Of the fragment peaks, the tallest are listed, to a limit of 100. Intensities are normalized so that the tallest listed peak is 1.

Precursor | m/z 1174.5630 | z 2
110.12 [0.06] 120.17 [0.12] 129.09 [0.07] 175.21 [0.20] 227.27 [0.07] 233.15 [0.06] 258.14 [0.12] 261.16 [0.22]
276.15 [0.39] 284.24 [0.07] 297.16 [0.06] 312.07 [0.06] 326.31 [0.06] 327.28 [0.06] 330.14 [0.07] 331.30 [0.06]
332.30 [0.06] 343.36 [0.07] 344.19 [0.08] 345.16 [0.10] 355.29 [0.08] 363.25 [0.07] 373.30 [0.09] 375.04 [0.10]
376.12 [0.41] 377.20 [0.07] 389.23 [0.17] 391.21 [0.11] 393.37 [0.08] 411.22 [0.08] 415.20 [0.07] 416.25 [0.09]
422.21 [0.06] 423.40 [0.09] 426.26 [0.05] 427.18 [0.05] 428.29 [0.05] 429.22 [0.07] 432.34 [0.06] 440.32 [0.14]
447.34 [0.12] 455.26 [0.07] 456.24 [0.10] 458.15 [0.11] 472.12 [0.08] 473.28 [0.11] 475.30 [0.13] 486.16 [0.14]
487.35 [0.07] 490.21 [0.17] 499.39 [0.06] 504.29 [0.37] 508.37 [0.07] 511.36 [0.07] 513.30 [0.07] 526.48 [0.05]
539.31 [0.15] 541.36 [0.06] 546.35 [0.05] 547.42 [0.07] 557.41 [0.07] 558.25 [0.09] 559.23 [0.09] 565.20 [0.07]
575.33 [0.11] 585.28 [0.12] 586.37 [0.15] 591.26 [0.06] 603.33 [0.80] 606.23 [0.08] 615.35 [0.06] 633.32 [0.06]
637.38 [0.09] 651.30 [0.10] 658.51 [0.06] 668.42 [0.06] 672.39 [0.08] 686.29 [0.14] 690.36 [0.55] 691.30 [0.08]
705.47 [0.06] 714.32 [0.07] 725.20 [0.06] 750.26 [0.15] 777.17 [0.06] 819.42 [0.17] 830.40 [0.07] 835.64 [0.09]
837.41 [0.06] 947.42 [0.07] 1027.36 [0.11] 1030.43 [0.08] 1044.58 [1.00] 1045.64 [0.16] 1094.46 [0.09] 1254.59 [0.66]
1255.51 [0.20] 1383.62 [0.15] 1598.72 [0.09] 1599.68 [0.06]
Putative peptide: GAM(+15.99)LDVFSQEPLPQESPLW(+31.99)R (highly likely)
Chemical formula: C104H158N26O34S | Monoisotopic mass: 2347.1154 Da | Cleavages seen: 11 of 19 | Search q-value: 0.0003 | Observed mass: 2347.111 Da | Order not fixed by the main ion series: G1-A2, V6-F7, P11-L12, P13-E15, S16-W19
Fragment ions:
imm(F) 120.17
b2 129.09
y1 175.21
b3-H2O 258.14
b3 276.15
y2-NH3 376.12
y2-NH3 iso1 377.20
b4 389.23
b5-H2O 486.16
b5 504.29
a6 575.33
b6-H2O 585.28
y4-NH3 586.37
y4 or b6 603.33
y5-H2O 672.39
y5 690.36
y5 iso1 691.30
b7 750.26
y6 or b8-H2O 819.42
b8 837.41
y8 1044.58
y8 iso1 1045.64
b10 1094.46
y10 1254.59
y10 iso1 1255.51
y11 1383.62
y13 1598.72
y13 iso1 1599.68

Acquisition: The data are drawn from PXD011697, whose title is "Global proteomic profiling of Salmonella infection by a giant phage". Conditions of this sample: organism: Salmonella enterica serovar Typhimurium; material: cells; medium: M9CA medium with glucose. Proteolysis was carried out with trypsin. Spectra from Orbitrap Fusion Lumos. Fragment tolerance: 0.5 m/z.